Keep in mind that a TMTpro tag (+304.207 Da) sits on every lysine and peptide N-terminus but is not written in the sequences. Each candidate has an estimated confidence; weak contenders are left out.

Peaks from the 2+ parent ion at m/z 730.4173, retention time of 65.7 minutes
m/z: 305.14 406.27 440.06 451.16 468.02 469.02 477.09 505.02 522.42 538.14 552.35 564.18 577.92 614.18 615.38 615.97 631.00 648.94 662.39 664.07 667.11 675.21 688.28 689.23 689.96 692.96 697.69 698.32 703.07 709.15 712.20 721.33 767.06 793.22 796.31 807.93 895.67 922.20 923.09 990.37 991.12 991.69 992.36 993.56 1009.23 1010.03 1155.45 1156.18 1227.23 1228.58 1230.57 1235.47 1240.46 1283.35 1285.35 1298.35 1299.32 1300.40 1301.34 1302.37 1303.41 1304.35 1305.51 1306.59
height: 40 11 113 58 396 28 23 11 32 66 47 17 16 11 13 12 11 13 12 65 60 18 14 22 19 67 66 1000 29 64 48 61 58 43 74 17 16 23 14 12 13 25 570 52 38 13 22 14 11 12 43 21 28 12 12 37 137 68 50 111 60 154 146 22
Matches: {"YPVEESK": "99%"}
Precursor neutral mass: 1458.820 Da
Interpreted peaks:
y1 +K 451.16
y2 +S 538.14
y3 +E 667.11
y4 +E 796.31
y6 +PV 992.36
b1 +Y 468.02
b3 +PV 664.07
b4 +E 793.22
b5 +E 922.20
b6 +S 1009.23
a1 440.06
prec-H2O²⁺ 721.33
b1+i 469.02
b5+i 923.09
b6+i 1010.03

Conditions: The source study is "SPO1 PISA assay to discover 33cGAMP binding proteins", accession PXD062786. The sample comes from Bacillus phage SPO1. Infected lysate plus ligand (200 µM) heated 48–58 °C; soluble fraction reduced, alkylated, precipitated, trypsin/LysC digested, TMTpro 16-plex labelled, pooled, high-pH fractionated (6); Orbitrap Eclipse with FAIMS, 180-min nanoLC, SPS-MS3 quantification. Sample details: material: phage-infected cell lysate; extract: soluble protein after heat treatment (PISA); multiplexed conditions: buffer control, 3′3′-cGAMP 200 µM, 3′3′-cGG 200 µM; heat gradient 48–58 °C. Peptides were generated by digestion with trypsin. Data were collected with CID fragmentation on Orbitrap Eclipse. Fragment tolerance: 0.5 m/z.